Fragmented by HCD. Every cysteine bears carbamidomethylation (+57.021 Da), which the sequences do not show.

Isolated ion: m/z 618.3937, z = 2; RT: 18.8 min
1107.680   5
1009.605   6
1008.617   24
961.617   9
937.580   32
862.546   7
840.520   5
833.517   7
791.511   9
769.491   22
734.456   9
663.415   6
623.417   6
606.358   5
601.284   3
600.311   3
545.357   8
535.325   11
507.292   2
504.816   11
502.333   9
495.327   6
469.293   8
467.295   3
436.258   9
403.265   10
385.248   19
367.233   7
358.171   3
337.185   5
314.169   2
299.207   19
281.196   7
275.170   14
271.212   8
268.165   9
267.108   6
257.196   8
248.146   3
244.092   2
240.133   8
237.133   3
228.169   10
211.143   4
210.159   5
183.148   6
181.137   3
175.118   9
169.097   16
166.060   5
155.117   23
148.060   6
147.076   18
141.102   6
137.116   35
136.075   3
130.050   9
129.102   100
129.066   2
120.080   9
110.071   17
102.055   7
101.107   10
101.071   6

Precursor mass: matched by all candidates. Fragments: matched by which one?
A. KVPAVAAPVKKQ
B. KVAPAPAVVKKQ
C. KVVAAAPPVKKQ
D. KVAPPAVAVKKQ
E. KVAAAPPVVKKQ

Pick B, KVAPAPAVVKKQ. Matched ions (b and y): 14 for A, 19 for B, 12 for C, 17 for D and 15 for E.

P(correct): 99%
Explained peaks:
937.58  y9
1008.62  y10
769.49  y7
385.25  y7++
299.21  b3
147.08  y1
169.10  internal AP
275.17  y2
504.82  y10++
535.33  internal PAPAVV
101.11  a1
228.17  b2
403.27  y3
961.62  b10
734.46  b8
130.05  y1-NH3
502.33  y4
268.17  internal VAP
469.29  y9++
240.13  internal APA
271.21  a3
257.20  internal KK
545.36  b11++
367.23  internal PAVV
281.20  b3-H2O
833.52  b9
101.07  immonium Q
141.10  internal AP-CO
495.33  internal PAVVK
840.52  y8
1107.68  y11
210.16  b2-H2O
337.19  internal APAP
211.14  b2-NH3
467.30  b5
129.07  y1-H2O